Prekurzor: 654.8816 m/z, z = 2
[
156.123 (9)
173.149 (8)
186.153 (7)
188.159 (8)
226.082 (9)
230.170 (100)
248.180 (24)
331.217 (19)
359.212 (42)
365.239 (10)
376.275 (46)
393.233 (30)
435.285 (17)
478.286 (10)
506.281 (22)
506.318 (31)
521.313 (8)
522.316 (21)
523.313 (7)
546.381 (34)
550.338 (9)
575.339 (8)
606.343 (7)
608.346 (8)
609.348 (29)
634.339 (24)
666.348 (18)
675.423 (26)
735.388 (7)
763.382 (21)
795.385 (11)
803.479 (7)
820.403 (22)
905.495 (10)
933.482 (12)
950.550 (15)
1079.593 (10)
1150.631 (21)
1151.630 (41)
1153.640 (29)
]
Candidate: (+229.16)-EFQEGLK(+229.16)
Confidence: 0.99
Elemental formula: C54[13C]8H99N11[15N]2O17
Precursor error: -0.3 ppm
Share of listed intensity explained: 53%
Organism: Homo sapiens
Fragment ions: y1 376.275; y3 546.381; y4 675.423; y5 803.479; y6 950.550; b1 359.212; b2 506.281; b3 634.339; b4 763.382; b5 820.403; b6 933.482; a1 331.217; a2 478.286; a3 606.343; a4 735.388; a6 905.495; intact tag 230.170

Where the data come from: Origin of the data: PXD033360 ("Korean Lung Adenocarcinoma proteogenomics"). Derived from Homo sapiens. Experimental condition: material: lung tissue; clinical group: never-smoker lung adenocarcinoma without EGFR or ALK alteration; extract: tryptic peptides, high-pH reversed-phase fraction, global proteome; fraction: 10. The sample was digested using trypsin. Instrument: Q Exactive; fragmentation: HCD.